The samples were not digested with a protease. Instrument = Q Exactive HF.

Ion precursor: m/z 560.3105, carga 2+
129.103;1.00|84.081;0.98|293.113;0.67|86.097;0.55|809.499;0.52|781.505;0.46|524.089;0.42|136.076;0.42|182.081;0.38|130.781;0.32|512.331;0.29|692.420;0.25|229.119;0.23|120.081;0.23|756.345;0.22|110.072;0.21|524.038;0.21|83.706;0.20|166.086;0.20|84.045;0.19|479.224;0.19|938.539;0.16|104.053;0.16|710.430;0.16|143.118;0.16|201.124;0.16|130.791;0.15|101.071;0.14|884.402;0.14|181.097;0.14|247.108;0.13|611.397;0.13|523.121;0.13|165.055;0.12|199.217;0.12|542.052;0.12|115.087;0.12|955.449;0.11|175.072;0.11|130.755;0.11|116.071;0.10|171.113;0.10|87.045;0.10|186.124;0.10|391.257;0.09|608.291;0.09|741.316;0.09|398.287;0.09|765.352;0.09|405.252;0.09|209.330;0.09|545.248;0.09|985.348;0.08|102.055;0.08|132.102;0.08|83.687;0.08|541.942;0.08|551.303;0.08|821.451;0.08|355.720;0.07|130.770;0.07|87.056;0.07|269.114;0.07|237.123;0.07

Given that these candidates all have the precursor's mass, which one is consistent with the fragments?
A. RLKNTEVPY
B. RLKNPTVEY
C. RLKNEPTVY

Answer: B
How many b and y ions does each candidate match? 5 for A, 9 for B and 5 for C.

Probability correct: 99%
Annotated peaks: imm(E-H2O) 84.045, imm(K-NH3) 84.081, imm(L/I) 86.097, imm(N) 87.056, imm(E) 102.055, imm(Y) 136.076, y1 182.081, y2-H2O 293.113, b6²⁺ 355.720, b3 398.287, b7²⁺ 405.252, b4 512.331, prec-H2O²⁺ 551.303, y5 608.291, b6-H2O 692.420, b6 710.430, a7 781.505, b7 809.499, b8 938.539